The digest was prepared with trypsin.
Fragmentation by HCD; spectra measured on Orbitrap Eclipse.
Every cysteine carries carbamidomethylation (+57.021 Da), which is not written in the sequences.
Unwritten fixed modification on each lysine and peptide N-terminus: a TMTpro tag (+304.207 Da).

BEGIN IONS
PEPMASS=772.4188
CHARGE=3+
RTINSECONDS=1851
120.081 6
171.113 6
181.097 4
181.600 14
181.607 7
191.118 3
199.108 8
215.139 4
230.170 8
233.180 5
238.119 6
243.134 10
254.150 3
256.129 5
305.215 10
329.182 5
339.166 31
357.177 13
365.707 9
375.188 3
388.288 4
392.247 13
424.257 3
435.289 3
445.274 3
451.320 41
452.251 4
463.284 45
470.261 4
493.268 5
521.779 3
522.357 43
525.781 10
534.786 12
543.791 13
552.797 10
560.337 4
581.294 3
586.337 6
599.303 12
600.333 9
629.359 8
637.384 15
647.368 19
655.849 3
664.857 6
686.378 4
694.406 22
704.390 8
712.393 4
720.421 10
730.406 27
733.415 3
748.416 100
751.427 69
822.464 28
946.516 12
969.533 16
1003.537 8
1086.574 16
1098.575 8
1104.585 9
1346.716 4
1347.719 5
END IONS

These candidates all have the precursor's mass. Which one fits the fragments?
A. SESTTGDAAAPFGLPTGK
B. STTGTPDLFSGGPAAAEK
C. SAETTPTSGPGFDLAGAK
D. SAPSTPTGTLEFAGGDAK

D
Matching b and y ions: 2 for A, 2 for B, 4 for C and 17 for D.

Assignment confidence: almost certain, 99%
Ions assigned: [(120.081, "imm(F)"), (171.113, "int. TP-CO"), (181.097, "int. TP-H2O"), (199.108, "int. TP"), (215.139, "int. TL"), (238.119, "int. APS-H2O"), (243.134, "int. LE"), (256.129, "int. APS"), (305.215, "cleaved tag"), (357.177, "int. APST"), (392.247, "b1+"), (435.289, "a2+"), (445.274, "b2-H2O+"), (451.320, "y1+"), (463.284, "b2+"), (470.261, "int. PTGTL"), (522.357, "y2+"), (560.337, "b3+"), (599.303, "int. PTGTLE"), (629.359, "b4-H2O+"), (637.384, "y3+"), (647.368, "b4+"), (694.406, "y4+"), (720.421, "a5+"), (730.406, "b5-H2O+"), (733.415, "y5-H2O+"), (748.416, "b5+"), (751.427, "y5+"), (822.464, "y6+"), (946.516, "b7+"), (969.533, "y7+"), (1003.537, "b8+"), (1086.574, "b9-H2O+"), (1098.575, "y8+"), (1104.585, "b9+"), (1346.716, "b11+"), (1347.719, "b11+ isotope")]